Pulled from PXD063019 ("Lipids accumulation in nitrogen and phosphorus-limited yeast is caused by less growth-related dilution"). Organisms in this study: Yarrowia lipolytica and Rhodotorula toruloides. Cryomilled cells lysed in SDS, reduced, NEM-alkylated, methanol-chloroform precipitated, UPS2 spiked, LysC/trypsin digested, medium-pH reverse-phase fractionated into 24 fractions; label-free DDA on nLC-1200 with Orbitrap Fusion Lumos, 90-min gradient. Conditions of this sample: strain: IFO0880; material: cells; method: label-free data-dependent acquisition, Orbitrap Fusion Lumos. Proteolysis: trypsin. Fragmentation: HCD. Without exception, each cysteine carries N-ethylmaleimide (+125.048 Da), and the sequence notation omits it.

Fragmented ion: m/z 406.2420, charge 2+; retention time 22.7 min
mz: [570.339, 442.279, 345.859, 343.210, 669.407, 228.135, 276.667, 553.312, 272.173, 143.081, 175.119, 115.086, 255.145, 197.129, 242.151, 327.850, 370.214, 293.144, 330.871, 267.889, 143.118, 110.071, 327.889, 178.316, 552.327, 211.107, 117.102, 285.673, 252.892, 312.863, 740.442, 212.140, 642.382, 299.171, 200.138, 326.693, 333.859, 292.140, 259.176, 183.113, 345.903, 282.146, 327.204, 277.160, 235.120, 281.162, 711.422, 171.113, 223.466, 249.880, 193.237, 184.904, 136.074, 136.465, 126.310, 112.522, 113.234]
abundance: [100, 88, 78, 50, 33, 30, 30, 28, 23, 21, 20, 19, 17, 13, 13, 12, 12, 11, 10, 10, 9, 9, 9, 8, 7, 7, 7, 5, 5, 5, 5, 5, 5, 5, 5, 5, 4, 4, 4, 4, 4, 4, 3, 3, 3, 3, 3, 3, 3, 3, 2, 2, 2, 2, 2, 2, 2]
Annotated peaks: 115.086 -> a2, 143.081 -> b2, 143.118 -> AV-CO internal, 171.113 -> AV internal, 175.119 -> y1, 200.138 -> VQ-CO internal, 228.135 -> VQ internal, 242.151 -> b3, 255.145 -> y2-NH3, 272.173 -> y2, 277.160 -> y5-NH3(2+), 285.673 -> y5(2+), 299.171 -> AVQ internal, 326.693 -> y6-NH3(2+), 327.204 -> VQV internal, 343.210 -> y3, 370.214 -> b4, 442.279 -> y4, 553.312 -> y5-NH3, 570.339 -> y5, 669.407 -> y6, 740.442 -> y7
Best hit: AAVQVAPR, very strong, 99%
Chemical formula: C35H62N12O10 | Calculated monoisotopic mass: 810.4712 Da | Precursor error: -2.1 ppm | Backbone bonds with an ion: 7 of 7 | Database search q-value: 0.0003 | Measured neutral mass: 810.469 Da | Residues whose order the peaks leave open: none